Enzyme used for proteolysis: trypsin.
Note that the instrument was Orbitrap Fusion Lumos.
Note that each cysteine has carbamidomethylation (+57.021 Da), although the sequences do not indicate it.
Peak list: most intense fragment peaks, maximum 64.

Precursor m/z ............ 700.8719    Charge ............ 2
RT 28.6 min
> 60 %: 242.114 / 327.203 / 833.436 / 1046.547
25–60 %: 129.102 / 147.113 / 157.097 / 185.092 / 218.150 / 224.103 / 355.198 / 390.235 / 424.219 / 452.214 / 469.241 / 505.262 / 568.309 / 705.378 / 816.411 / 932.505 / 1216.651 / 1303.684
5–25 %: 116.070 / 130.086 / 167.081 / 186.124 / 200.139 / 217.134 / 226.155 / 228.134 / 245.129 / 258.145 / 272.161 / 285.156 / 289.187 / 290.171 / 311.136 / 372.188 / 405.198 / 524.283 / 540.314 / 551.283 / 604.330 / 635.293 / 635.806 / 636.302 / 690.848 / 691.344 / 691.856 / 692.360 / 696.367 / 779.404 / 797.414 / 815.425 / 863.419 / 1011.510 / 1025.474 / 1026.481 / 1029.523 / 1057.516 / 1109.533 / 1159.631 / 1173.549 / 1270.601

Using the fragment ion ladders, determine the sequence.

The precursor has m/z 700.8719 and charge 2+, which gives a neutral mass of 1399.729 Da.

y ladder (C-terminus first), start = water + proton (19.018):
y1 147.113: +128.095 = K
y2 218.150: +71.037 = A
y3 289.187: +71.037 = A
y4 390.235: +101.048 = T
y5 505.262: +115.027 = D
y6 604.330: +99.068 = V
y7 705.378: +101.048 = T
y8 833.436: +128.058 = Q
y9 932.505: +99.069 = V
y10 1046.547: +114.042 = N
y11 1159.631: +113.084 = L/I
y12 1216.651: +57.020 = G
y13 1303.684: +87.033 = S
Delta (MH+ - last y): 97.05 = P

Starting from a proton (1.007), the b series reads from the N-terminus:
b2 185.092: +184.085 = a gap, perhaps P + S
b3 242.114: +57.022 = G
b4 355.198: +113.084 = L/I
b5 469.241: +114.043 = N
b6 568.309: +99.068 = V
b7 696.367: +128.058 = Q
b8 797.414: +101.047 = T
b10 1011.510: +214.096 = a gap, perhaps D + V

PSGINVQTVDTAAK, calculated mass 1399.731 Da, is the peptide that was matched. Telling L from I takes more than these masses.

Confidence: 0.99
Peaks accounted for:
147.113 → y1
218.150 → y2
289.187 → y3
390.235 → y4
505.262 → y5
604.330 → y6
705.378 → y7
833.436 → y8
932.505 → y9
1046.547 → y10
1159.631 → y11
1216.651 → y12
1303.684 → y13
185.092 → b2
242.114 → b3
355.198 → b4
469.241 → b5
568.309 → b6
696.367 → b7
797.414 → b8
1011.510 → b10
129.102 → y1-H2O
130.086 → y1-NH3
200.139 → y2-H2O
272.161 → y3-NH3
815.425 → y8-H2O
816.411 → y8-NH3
1029.523 → y10-NH3
167.081 → b2-H2O
224.103 → b3-H2O
452.214 → b5-NH3
551.283 → b6-NH3
779.404 → b8-H2O
157.097 → a2
327.203 → a4
540.314 → a6
692.360 → p-NH3++
228.134 → internal-IN
258.145 → internal-SGI
285.156 → internal-GIN
372.188 → internal-SGIN